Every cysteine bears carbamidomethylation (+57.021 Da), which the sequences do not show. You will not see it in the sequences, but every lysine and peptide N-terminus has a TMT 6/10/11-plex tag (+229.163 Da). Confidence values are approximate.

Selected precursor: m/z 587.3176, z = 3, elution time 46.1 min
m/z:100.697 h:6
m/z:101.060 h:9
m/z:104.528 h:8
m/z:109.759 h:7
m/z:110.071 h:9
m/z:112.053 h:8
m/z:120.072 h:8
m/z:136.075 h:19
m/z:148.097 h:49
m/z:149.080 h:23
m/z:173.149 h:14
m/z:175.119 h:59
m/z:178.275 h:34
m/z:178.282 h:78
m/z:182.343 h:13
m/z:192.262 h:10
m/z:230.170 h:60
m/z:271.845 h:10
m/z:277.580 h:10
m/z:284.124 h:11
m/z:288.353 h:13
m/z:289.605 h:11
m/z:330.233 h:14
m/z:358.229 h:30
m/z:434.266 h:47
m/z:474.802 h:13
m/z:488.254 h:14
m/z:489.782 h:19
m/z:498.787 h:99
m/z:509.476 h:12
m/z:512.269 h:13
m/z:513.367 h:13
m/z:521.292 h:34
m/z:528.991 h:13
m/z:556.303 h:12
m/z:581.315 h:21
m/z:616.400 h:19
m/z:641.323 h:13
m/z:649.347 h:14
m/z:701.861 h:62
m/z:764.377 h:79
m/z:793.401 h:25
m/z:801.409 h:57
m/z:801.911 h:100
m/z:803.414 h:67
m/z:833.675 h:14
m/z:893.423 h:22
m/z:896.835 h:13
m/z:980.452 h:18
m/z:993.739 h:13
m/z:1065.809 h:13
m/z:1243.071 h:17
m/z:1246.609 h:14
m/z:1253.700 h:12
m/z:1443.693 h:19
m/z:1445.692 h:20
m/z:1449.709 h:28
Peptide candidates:
- QYQDESFTKR 99%
Error: +0.2 ppm | Share of listed intensity explained: 43% | Cleavages seen: 7 of 9 | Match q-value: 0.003 | Measured neutral mass: 1758.931 Da
Peak labels: 136.075 Imm-Y, 175.119 y1, 230.170 intact tag, 330.233 a1, 358.229 b1, 434.266 y5++, 489.782 y6-H2O++, 498.787 y6++, 521.292 b2, 556.303 y7++, 581.315 precursor-H2O+++, 616.400 y3-NH3, 649.347 b3, 701.861 y9++, 764.377 b4, 893.423 b5, 980.452 b6

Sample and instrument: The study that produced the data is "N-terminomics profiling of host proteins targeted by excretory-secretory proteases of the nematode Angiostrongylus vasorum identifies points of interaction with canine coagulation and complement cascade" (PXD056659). The study's record names Canis lupus familiaris and Angiostrongylus vasorum. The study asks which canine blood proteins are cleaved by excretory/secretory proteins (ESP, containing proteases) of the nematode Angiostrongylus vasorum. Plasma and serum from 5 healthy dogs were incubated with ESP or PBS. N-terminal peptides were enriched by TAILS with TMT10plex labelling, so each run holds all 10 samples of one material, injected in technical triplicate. Conditions of this sample: material: serum; health: healthy; tmt channels: Angiostrongylus vasorum ESP-treated and PBS control, 5 dogs each; extract: post-polymer N-terminal peptides (TAILS). Enzymatic digestion was performed using trypsin. Acquisition: HCD on Orbitrap Fusion Lumos.